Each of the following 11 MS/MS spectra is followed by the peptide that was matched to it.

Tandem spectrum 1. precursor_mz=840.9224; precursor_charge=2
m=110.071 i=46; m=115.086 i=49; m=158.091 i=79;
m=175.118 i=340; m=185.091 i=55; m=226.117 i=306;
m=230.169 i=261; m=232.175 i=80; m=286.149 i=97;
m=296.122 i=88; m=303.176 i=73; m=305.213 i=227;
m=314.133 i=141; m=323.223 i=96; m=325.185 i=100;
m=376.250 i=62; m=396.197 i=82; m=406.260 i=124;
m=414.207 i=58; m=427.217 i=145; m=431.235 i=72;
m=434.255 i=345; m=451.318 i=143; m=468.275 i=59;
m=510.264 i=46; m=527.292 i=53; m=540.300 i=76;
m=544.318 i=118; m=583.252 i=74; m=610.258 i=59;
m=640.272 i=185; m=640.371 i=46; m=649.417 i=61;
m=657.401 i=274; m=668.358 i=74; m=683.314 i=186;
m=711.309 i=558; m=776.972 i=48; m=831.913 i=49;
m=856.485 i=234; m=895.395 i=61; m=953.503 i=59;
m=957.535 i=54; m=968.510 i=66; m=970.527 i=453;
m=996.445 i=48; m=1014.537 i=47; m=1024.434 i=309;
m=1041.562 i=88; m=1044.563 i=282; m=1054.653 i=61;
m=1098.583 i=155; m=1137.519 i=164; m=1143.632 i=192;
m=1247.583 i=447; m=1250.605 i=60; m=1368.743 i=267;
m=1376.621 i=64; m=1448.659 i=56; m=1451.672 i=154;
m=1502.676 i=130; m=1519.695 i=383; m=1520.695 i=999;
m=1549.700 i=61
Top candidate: [+304.2071]-EC[+45.9877]GAPSELLQQR
How sure: 90%
Lower-ranked matches: -
Observed mass: 1679.830 Da
Ions assigned: y1+ 175.118, y2+ 303.176, y3+ 431.235, y4+ 544.318, y5+ 657.401, y8+ 970.527, y9+ 1041.562, y10+ 1098.583, y11+ 1247.583, b1+ 434.255, b2+ 583.252, b3+ 640.272, b4+ 711.309, b6+ 895.395, b7+ 1024.434, b8+ 1137.519, b9+ 1250.605, y1-NH3+ 158.091, y2-NH3+ 286.149, y3-NH3+ 414.207, y4-NH3+ 527.292, y5-NH3+ 640.371, y8-NH3+ 953.503, a1+ 406.260, a4+ 683.314, a7+ 996.445, p-H2O++ 831.913, internal PS 185.091, internal GAP 226.117, internal PSE-H2O 296.122, internal PSE 314.133, internal PSEL 427.217, internal PSELL 540.300, internal PSELLQ 668.358, whole tag 305.213

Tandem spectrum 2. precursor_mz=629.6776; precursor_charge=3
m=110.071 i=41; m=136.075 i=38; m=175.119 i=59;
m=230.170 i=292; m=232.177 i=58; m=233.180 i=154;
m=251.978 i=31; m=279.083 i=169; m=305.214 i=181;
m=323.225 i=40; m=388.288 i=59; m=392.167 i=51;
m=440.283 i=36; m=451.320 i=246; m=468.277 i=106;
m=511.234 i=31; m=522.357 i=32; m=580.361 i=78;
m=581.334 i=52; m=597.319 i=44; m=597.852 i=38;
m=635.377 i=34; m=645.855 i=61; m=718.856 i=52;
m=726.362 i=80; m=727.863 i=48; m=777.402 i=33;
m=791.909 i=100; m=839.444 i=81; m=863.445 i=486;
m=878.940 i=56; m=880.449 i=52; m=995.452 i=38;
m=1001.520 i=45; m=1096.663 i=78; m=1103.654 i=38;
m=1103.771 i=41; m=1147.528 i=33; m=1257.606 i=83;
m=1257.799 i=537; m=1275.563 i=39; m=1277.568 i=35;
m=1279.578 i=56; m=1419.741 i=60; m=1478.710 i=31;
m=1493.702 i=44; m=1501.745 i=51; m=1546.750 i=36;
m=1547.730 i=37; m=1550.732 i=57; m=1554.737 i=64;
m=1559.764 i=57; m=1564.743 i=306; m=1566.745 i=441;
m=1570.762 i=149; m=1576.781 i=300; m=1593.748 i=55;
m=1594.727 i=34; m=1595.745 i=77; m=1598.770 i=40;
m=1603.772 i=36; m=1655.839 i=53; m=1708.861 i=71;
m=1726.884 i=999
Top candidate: [+304.2071]-YEEC[+45.9877]K[+304.2071]EK[+304.2071]
How sure: 90%
Lower-ranked matches: -
Observed mass: 1886.011 Da
Ions assigned: y1+ 451.320, y2+ 580.361, y4++ 581.334, y5++ 645.855, y6+ 1419.741, b1+ 468.277, b2+ 597.319, b3+ 726.362, b6++ 718.856, a1+ 440.283, Imm-Y 136.075, whole tag 305.214

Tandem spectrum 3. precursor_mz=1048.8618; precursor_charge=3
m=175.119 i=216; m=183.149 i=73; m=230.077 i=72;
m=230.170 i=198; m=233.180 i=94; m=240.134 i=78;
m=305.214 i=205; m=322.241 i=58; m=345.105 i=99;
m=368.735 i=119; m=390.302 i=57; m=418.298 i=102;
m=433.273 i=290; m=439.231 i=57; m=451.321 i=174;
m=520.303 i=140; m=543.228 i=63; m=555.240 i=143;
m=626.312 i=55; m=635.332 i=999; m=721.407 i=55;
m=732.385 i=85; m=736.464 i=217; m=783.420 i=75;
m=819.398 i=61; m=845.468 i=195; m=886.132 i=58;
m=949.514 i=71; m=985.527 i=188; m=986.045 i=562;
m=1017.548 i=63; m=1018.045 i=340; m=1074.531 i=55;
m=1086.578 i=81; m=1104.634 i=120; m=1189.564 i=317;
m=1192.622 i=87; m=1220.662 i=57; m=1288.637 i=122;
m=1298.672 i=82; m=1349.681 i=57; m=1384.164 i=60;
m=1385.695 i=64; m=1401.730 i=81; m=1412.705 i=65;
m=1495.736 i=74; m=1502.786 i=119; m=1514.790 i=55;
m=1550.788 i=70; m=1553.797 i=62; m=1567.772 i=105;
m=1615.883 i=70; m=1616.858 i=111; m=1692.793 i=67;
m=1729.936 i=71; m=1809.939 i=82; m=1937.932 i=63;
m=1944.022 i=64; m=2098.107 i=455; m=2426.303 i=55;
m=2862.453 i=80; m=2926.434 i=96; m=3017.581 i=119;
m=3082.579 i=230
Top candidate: (tmtpro)-QSDPLNDDVLLAM(ox)EDM(ox)GLDK(tmtpro)ER
How sure: 99%
Lower-ranked matches: -
Modified residues: a TMTpro tag on the N-terminus, oxidation on M13, oxidation on M16 and a TMTpro tag on K20
Formula: C119[13C]14H220N30[15N]4O48S2
Precursor mass error: +0.8 ppm
Backbone bonds with an ion: 13 of 21
Observed mass: 3143.564 Da
Ions assigned: y1+ 175.119, y3+ 736.464, y3++ 368.735, y9+ 1412.705, b1+ 433.273, b2+ 520.303, b3+ 635.332, b4+ 732.385, b5+ 845.468, b7+ 1074.531, b8+ 1189.564, b9+ 1288.637, b10+ 1401.730, b11+ 1514.790, y7-CH4SO+ 1104.634, y10-CH4SO+ 1495.736, internal NDD 345.105, internal PLNDD 555.240, whole tag 305.214

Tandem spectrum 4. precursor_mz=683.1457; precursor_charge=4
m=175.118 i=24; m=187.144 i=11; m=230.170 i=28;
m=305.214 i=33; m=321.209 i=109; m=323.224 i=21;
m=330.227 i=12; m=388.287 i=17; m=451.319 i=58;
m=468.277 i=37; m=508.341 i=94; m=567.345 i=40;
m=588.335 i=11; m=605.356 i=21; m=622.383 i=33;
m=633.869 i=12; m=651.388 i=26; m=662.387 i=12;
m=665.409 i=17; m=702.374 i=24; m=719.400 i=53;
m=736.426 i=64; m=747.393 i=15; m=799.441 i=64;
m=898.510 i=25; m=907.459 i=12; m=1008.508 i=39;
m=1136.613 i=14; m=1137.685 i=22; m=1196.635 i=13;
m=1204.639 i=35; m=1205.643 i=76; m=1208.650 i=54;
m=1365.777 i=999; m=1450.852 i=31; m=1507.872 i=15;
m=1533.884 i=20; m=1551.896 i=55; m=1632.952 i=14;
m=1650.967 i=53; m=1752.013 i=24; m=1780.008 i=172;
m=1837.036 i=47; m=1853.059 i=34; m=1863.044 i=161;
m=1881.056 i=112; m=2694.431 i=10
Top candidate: (tmtpro)-ERK(tmtpro)DEIATVETINNGK(tmtpro)
How sure: 99%
Lower-ranked matches: -
Modified residues: a TMTpro tag on the N-terminus, a TMTpro tag on K3 and a TMTpro tag on K16
Formula: C99[13C]21H204N26[15N]6O38
Precursor mass error: -0.1 ppm
Backbone bonds with an ion: 11 of 15
Observed mass: 2728.554 Da
Ions assigned: y1+ 451.319, y2+ 508.341, y3+ 622.383, y4+ 736.426, b4+ 1137.685, b5++ 633.869, b7+ 1450.852, b8+ 1551.896, b9+ 1650.967, b10+ 1780.008, b11+ 1881.056, y3-NH3+ 605.356, y4-NH3+ 719.400, b8-H2O+ 1533.884, b9-H2O+ 1632.952, b11-H2O+ 1863.044, a10+ 1752.013, a11+ 1853.059, whole tag 305.214

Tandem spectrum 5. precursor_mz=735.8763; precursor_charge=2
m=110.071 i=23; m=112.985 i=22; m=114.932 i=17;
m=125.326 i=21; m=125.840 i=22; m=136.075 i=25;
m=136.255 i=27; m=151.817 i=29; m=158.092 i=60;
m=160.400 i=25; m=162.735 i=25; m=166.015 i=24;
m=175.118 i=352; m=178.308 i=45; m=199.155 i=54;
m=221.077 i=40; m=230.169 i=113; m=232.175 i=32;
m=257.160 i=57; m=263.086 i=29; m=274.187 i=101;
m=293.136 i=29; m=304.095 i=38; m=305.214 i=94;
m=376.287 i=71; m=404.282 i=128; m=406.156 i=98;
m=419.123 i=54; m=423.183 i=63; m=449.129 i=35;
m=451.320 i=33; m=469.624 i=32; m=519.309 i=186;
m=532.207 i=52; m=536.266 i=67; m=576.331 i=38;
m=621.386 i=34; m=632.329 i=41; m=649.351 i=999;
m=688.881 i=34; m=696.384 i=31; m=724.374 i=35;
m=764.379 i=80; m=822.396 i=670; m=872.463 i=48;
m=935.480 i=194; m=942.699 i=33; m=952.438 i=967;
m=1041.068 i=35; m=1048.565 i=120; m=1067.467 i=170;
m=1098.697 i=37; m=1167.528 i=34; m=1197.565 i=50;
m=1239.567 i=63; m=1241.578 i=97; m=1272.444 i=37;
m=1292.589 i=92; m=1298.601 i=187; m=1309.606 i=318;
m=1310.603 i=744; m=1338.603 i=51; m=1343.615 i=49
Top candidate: [+304.2071]-VDGMDILC[+45.9877]VR
How sure: 90%
Lower-ranked matches: -
Observed mass: 1469.738 Da
Ions assigned: y1+ 175.118, y2+ 274.187, y3+ 423.183, y4+ 536.266, y5+ 649.351, y6+ 764.379, y8+ 952.438, y9+ 1067.467, b1+ 404.282, b2+ 519.309, b3+ 576.331, b5+ 822.396, b6+ 935.480, b7+ 1048.565, b8+ 1197.565, y1-NH3+ 158.092, y2-NH3+ 257.160, y3-NH3+ 406.156, y5-NH3+ 632.329, a1+ 376.287, internal LC[+45.9877] 263.086, internal DGM 304.095, internal DGMD 419.123, whole tag 305.214

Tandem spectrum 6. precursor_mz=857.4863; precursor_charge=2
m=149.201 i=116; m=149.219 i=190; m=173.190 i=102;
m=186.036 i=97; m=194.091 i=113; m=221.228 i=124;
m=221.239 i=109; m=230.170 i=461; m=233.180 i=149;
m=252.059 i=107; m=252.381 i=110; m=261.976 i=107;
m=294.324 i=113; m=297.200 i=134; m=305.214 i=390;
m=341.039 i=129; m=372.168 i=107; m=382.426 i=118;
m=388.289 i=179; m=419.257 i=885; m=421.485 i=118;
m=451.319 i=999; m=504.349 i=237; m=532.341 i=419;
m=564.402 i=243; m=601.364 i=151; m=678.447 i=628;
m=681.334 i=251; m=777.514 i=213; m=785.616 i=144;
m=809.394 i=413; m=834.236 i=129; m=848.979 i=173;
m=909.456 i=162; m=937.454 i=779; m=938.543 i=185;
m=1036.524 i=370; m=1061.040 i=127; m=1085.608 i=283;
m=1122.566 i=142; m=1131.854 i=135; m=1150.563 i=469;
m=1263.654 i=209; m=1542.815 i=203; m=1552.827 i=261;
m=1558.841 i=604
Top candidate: [+304.2071]-NIC[+45.9877]QQVNIK[+304.2071]
How sure: 90%
Lower-ranked matches: -
Observed mass: 1712.958 Da
Ions assigned: y1+ 451.319, y2+ 564.402, y3+ 678.447, y4+ 777.514, b1+ 419.257, b2+ 532.341, b3+ 681.334, b4+ 809.394, b5+ 937.454, b6+ 1036.524, b7+ 1150.563, b8+ 1263.654, a2+ 504.349, a5+ 909.456, a7+ 1122.566, p-NH3++ 848.979, whole tag 305.214

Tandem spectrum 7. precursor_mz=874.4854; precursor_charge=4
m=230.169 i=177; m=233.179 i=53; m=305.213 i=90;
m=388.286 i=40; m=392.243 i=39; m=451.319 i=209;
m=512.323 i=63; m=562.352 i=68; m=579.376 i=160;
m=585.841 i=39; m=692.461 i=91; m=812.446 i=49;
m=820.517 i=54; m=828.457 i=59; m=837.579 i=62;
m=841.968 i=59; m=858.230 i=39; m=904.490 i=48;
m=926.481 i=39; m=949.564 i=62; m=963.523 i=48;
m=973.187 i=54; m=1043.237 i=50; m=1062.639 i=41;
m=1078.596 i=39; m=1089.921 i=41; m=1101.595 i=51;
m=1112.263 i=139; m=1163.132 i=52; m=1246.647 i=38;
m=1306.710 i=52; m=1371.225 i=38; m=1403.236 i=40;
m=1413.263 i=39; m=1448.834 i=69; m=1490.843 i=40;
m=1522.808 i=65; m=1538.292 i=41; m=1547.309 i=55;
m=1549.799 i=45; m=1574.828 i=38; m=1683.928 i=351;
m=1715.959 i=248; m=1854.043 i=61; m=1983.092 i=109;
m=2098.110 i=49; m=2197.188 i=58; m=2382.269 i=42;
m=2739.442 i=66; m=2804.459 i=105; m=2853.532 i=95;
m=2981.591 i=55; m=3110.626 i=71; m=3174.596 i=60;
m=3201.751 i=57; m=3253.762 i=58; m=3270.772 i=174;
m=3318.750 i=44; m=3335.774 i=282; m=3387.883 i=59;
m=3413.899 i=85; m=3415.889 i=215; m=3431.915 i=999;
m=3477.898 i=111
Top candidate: (tmtpro)-GK(tmtpro)QTM(ox)QVDEHARPQTTLEQLQK(tmtpro)
How sure: 99%
Lower-ranked matches: -
Modified residues: a TMTpro tag on the N-terminus, a TMTpro tag on K2, oxidation on M5 and a TMTpro tag on K22
Formula: C131[13C]21H255N37[15N]6O47S
Precursor mass error: -0.2 ppm
Backbone bonds with an ion: 12 of 21
Observed mass: 3493.912 Da
Ions assigned: y1+ 451.319, y2+ 579.376, y3+ 692.461, y4+ 820.517, y5+ 949.564, y6+ 1062.639, y13+ 1854.043, y14+ 1983.092, y15+ 2098.110, y16+ 2197.188, y17++ 1163.132, b4++ 512.323, b5++ 585.841, b21++ 1522.808, y2-NH3+ 562.352, b8-CH4SO+ 1448.834, b19-CH4SO+ 2739.442, whole tag 305.213

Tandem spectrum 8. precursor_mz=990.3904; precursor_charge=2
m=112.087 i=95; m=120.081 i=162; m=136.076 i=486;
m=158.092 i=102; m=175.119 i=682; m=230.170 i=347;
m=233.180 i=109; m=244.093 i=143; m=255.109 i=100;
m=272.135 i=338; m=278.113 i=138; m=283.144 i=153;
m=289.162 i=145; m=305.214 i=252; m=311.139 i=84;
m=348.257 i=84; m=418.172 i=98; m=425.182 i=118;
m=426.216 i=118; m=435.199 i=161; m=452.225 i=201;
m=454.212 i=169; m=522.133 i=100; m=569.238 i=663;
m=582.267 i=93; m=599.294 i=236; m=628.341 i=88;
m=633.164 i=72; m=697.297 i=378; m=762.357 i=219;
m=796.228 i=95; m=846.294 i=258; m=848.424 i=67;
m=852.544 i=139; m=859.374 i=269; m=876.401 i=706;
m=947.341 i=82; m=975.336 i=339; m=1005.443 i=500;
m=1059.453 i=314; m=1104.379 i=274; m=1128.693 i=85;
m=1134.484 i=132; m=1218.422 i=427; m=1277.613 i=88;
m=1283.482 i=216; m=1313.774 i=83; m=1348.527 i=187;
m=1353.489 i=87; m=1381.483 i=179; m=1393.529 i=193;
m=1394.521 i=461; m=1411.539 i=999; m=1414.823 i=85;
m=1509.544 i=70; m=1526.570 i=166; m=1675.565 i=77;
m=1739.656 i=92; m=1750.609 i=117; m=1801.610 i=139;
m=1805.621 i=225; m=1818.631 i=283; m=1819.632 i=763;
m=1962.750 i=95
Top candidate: [+304.2071]-C[+45.9877]DQC[+45.9877]EENYFYNR
How sure: 90%
Lower-ranked matches: -
Observed mass: 1978.766 Da
Ions assigned: y1+ 175.119, y2+ 289.162, y3+ 452.225, y4+ 599.294, y5+ 762.357, y6+ 876.401, y7+ 1005.443, y8+ 1134.484, y9+ 1283.482, y10+ 1411.539, y11+ 1526.570, b1+ 454.212, b2+ 569.238, b3+ 697.297, b4+ 846.294, b5+ 975.336, b6+ 1104.379, b7+ 1218.422, b8+ 1381.483, y1-NH3+ 158.092, y2-NH3+ 272.135, y3-NH3+ 435.199, y4-NH3+ 582.267, y6-NH3+ 859.374, y10-H2O+ 1393.529, y10-NH3+ 1394.521, y11-NH3+ 1509.544, a1+ 426.216, a5+ 947.341, a8+ 1353.489, internal DQ 244.093, internal NY 278.113, internal YF-CO 283.144, internal YF 311.139, internal NYF 425.182, internal DQC[+45.9877]E 522.133, Imm-R-NH3 112.087, Imm-F 120.081, Imm-Y 136.076, whole tag 305.214

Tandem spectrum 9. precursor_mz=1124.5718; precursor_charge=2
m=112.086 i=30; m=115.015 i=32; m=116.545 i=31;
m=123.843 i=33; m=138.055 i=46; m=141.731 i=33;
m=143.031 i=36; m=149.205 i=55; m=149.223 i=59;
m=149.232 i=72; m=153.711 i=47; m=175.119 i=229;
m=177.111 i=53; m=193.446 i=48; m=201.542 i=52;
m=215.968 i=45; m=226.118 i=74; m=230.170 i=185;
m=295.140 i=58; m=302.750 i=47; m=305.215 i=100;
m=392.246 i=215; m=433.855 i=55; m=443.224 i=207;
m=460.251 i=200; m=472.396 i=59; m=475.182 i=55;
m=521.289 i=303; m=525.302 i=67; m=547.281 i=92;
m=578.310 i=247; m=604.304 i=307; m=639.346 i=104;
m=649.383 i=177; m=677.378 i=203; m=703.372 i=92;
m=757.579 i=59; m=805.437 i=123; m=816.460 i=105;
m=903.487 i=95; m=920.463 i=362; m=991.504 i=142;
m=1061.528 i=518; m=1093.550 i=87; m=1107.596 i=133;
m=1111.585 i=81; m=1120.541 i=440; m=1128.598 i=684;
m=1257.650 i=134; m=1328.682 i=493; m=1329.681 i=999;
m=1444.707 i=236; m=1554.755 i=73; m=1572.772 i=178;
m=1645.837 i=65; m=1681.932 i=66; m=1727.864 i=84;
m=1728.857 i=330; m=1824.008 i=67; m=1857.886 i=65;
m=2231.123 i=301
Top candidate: (tmtpro)-SEGVQDAEPQSLVGSPSTR
How sure: 99%
Lower-ranked matches: -
Modified residues: a TMTpro tag on the N-terminus
Formula: C87[13C]7H155N25[15N]2O36
Precursor mass error: -0.6 ppm
Backbone bonds with an ion: 15 of 18
Observed mass: 2247.129 Da
Ions assigned: y1+ 175.119, y4+ 460.251, y5+ 547.281, y6+ 604.304, y7+ 703.372, y8+ 816.460, y9+ 903.487, y11+ 1128.598, y12+ 1257.650, y13+ 1328.682, y17+ 1727.864, b1+ 392.246, b2+ 521.289, b3+ 578.310, b4+ 677.378, b5+ 805.437, b6+ 920.463, b7+ 991.504, b8+ 1120.541, y4-NH3+ 443.224, a4+ 649.383, internal PQ 226.118, internal PQSLV 525.302, Imm-R-NH3 112.086, whole tag 305.215

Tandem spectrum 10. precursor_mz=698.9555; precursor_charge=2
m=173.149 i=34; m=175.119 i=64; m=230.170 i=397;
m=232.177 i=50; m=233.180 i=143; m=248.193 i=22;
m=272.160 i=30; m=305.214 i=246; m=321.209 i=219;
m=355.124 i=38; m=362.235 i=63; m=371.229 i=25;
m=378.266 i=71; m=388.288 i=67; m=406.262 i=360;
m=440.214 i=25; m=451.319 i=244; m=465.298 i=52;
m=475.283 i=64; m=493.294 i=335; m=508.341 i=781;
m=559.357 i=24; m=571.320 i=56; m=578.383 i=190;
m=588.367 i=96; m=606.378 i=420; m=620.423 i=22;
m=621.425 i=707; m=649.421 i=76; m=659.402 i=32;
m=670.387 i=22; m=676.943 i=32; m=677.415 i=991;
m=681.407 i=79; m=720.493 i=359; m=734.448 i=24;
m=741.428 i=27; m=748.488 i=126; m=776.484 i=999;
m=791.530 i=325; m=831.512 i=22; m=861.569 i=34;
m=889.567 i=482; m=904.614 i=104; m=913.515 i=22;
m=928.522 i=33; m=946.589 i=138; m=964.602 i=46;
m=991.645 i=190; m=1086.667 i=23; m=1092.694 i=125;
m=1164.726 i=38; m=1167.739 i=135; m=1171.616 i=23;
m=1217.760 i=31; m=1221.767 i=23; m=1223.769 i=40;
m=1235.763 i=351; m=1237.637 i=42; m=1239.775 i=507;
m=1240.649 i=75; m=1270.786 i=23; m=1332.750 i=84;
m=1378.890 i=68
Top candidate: (tmtpro)-TSLAVLGK(tmtpro)
How sure: 99%
Lower-ranked matches: -
Modified residues: a TMTpro tag on the N-terminus and a TMTpro tag on K8
Formula: C51[13C]14H115N11[15N]4O17
Precursor mass error: +1.3 ppm
Backbone bonds with an ion: 7 of 7
Observed mass: 1395.896 Da
Ions assigned: y1+ 451.319, y2+ 508.341, y3+ 621.425, y4+ 720.493, y5+ 791.530, y6+ 904.614, y7+ 991.645, b1+ 406.262, b2+ 493.294, b3+ 606.378, b4+ 677.415, b5+ 776.484, b6+ 889.567, b7+ 946.589, b2-H2O+ 475.283, b3-H2O+ 588.367, b4-H2O+ 659.402, a1+ 378.266, a2+ 465.298, a3+ 578.383, a4+ 649.421, a5+ 748.488, a6+ 861.569, internal SLA 272.160, internal SLAV 371.229, whole tag 305.214

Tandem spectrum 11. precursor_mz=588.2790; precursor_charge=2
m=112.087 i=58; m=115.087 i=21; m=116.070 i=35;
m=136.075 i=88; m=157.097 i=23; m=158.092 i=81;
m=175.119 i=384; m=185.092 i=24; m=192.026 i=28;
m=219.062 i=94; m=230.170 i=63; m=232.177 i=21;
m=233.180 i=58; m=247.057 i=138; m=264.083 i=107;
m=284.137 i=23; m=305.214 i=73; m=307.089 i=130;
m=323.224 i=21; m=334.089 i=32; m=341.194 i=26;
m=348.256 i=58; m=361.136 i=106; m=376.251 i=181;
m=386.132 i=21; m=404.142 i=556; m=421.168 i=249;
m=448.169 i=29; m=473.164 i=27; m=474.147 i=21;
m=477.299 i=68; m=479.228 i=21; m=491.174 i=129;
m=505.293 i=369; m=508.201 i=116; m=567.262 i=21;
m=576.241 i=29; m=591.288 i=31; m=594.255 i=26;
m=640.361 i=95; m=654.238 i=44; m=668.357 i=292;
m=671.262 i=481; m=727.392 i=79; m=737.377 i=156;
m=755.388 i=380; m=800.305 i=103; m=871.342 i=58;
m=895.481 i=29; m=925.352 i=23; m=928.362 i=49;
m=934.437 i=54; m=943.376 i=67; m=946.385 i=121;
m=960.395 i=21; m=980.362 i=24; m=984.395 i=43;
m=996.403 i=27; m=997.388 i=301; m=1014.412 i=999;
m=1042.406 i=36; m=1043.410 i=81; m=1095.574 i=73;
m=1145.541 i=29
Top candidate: [+304.2071]-AEYSPC[+45.9877]R
How sure: 90%
Lower-ranked matches: -
Observed mass: 1174.543 Da
Ions assigned: y1+ 175.119, y3+ 421.168, y4+ 508.201, y5+ 671.262, y6+ 800.305, b1+ 376.251, b2+ 505.293, b3+ 668.357, b4+ 755.388, y1-NH3+ 158.092, y2-NH3+ 307.089, y3-NH3+ 404.142, y4-NH3+ 491.174, y5-NH3+ 654.238, b4-H2O+ 737.377, a1+ 348.256, a2+ 477.299, a3+ 640.361, a4+ 727.392, internal SP-CO 157.097, internal SP 185.092, internal PC[+45.9877]-CO 219.062, internal PC[+45.9877] 247.057, internal SPC[+45.9877] 334.089, Imm-R-NH3 112.087, Imm-Y 136.075, whole tag 305.214

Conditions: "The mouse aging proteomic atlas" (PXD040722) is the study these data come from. The sample comes from Mus musculus. Protein digestion was performed with trypsin. The mass spectrometer was Orbitrap Fusion Lumos.